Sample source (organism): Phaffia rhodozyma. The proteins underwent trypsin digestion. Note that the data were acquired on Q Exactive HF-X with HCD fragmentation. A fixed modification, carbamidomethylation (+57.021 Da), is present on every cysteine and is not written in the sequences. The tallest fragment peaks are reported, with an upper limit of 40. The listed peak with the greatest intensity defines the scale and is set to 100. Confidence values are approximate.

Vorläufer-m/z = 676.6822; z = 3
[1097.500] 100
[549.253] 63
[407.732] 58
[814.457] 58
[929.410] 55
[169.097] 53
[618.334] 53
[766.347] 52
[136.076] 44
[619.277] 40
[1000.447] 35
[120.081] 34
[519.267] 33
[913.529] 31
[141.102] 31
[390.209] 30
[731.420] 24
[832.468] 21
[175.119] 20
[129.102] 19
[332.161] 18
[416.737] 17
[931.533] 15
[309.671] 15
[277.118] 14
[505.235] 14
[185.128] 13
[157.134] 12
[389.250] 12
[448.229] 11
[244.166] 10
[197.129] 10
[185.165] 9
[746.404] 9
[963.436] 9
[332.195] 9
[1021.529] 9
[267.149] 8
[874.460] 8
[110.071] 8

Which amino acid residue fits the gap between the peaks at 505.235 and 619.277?
The distance between the peaks is 114.042, which fits the residue mass of asparagine (N), 114.043.

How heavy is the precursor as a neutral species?
Taking the proton mass 1.00728 off the m/z and then multiplying by 3 gives 2027.025 Da.

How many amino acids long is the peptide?
18 residues in total.

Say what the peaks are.
175.119 is y1 +R, 390.209 is y3 +SQ, 505.235 is y4 +D, 619.277 is y5 +N, 766.347 is y6 +F, 929.410 is y7 +Y, 1000.447 is y8 +A, 1097.500 is y9 +P, 549.253 is y9^2+, 197.129 is b2 +PV, 448.229 is b4 +NH, 519.267 is b5 +A, 618.334 is b6 +V, 309.671 is b6^2+, 731.420 is b7 +I, 832.468 is b8 +T, 416.737 is b8^2+, 931.533 is b9 +V, 814.457 is b8-H2O, 407.732 is b8-H2O^2+, 913.529 is b9-H2O, 141.102 is int(PA-CO), 169.097 is int(PA), 332.161 is int(PAY), 110.071 is imm H, 120.081 is imm F, 136.076 is imm Y

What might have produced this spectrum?
PVNHAVITVPAYFNDSQR, probability 0.99

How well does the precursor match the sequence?
The calculated value is m/z 676.6814, and the resulting error is +1.1 ppm.